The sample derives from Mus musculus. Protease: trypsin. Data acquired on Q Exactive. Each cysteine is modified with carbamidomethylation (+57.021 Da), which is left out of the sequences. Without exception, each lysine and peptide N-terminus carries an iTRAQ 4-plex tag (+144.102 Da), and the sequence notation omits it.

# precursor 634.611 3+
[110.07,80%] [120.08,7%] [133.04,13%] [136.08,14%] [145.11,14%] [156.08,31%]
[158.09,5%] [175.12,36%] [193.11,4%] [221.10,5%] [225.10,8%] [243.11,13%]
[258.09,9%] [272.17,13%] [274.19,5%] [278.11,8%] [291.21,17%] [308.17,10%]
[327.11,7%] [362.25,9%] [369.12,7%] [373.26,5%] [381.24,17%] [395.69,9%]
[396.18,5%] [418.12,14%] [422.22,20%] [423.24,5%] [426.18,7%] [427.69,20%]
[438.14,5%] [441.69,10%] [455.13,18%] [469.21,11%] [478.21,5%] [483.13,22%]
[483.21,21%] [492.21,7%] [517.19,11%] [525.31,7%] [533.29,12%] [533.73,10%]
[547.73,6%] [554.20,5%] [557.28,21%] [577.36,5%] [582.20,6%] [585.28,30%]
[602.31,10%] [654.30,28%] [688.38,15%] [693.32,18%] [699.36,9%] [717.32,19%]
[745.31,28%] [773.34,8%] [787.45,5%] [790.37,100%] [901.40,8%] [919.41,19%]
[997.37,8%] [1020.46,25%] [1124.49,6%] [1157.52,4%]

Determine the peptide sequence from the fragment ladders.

For the precursor at m/z 634.611 in charge state 3+, the neutral mass is 1900.811 Da.

y series (read from the C-terminus; start 19.018, water plus a proton):
y1 175.12: +156.10 = R
y2 274.19: +99.07 = V
y3 373.26: +99.07 = V
y4 533.29: +160.03 = C(+57.02)
y5 693.32: +160.03 = C(+57.02)
y6 790.37: +97.05 = P
y7 919.41: +129.04 = E
y8 1020.46: +101.05 = T
y9 1157.52: +137.06 = H
Gap between the last y ion and the whole peptide (MH+): 744.30 = an unread stretch

b series from the N-terminal end, starting value H+ (1.007):
b1 308.17: +307.16 = Y with the terminal +144.10
b2 422.22: +114.05 = N
b3 585.28: +163.06 = Y
b4 745.31: +160.03 = C(+57.02)

Result: YNYCHTEPCCVVR, 1900.814 Da (calculated).

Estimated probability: 0.99
Annotation:
H immonium: 110.07
C(cam) immonium: 133.04
Y immonium: 136.08
tag ion: 145.11
y1-NH3: 158.09
y1: 175.12
PC internal: 258.09
y2: 274.19
NY internal: 278.11
b1: 308.17
y3: 373.26
y6++: 395.69
PCC internal: 418.12
b2: 422.22
NYC internal: 438.14
b5++: 441.69
b6-H2O++: 483.21
b6++: 492.21
PCCV internal: 517.19
y4: 533.29
b7-H2O++: 547.73
a3: 557.28
b3: 585.28
y5: 693.32
a4: 717.32
b4: 745.31
y6-NH3: 773.34
y6: 790.37
y7-H2O: 901.40
y7: 919.41
y8: 1020.46
y9: 1157.52